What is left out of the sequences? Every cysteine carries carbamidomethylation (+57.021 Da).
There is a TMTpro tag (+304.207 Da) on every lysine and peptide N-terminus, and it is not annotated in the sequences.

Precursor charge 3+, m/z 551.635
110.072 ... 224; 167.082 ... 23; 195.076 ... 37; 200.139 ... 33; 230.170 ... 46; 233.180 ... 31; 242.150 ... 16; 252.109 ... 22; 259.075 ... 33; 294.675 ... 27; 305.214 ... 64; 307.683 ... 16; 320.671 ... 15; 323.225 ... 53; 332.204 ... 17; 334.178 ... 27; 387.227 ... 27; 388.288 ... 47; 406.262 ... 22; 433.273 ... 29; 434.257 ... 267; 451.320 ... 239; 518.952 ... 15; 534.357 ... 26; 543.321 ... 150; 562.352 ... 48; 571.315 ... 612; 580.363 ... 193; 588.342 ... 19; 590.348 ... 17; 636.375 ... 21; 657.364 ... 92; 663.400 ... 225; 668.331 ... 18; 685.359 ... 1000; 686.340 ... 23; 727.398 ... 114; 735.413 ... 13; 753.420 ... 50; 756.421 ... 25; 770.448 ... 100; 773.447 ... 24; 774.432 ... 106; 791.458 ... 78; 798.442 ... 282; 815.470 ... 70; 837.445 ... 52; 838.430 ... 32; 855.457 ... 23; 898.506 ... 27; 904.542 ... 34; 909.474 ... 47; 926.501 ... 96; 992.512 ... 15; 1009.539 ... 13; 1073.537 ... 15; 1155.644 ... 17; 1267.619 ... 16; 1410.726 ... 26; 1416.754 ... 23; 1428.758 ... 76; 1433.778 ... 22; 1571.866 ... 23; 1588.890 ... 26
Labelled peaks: 451.320 = y1 +K, 580.363 = y2 +E, 727.398 = y3 +M[+15.9949], 855.457 = y4 +Q, 434.257 = b1 +E, 571.315 = b2 +H, 685.359 = b3 +N, 798.442 = b4 +L, 926.501 = b5 +Q, 1073.537 = b6 +M[+15.9949], 562.352 = y2-H2O, 663.400 = y3-CH4SO, 791.458 = y4-CH4SO, 837.445 = y4-H2O, 838.430 = y4-NH3, 904.542 = y5-CH4SO, 1155.644 = y7-CH4SO, 668.331 = b3-NH3, 334.178 = b3-H2O++, 909.474 = b5-NH3, 1009.539 = b6-CH4SO, 406.262 = a1, 543.321 = a2, 657.364 = a3, 770.448 = a4, 898.506 = a5, 242.150 = internal LQ, 252.109 = internal HN, 110.072 = immonium H, 305.214 = intact tag
Leading candidate: EHNLQM[+15.9949]EK
Posterior probability: 0.99
Other candidates: none
Mods: oxidation on M6; Molecular formula: C58[13C]14H119N15[15N]4O22S; Matched intensity: 80%; Backbone bonds with an ion: 7 of 7; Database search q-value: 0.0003; Species: Python bivittatus; Measured neutral mass: 1651.883 Da

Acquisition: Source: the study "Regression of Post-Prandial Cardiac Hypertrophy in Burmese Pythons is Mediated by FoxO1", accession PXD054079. The sample was taken from Python bivittatus. Sample details: material: heart ventricle tissue; mixed: pooled feeding timepoints (TMT multiplex). The digestion used trypsin. Analysis was carried out on Q Exactive HF-X. Processing: isotope clusters collapsed and converted to charge 1; other peaks left as measured.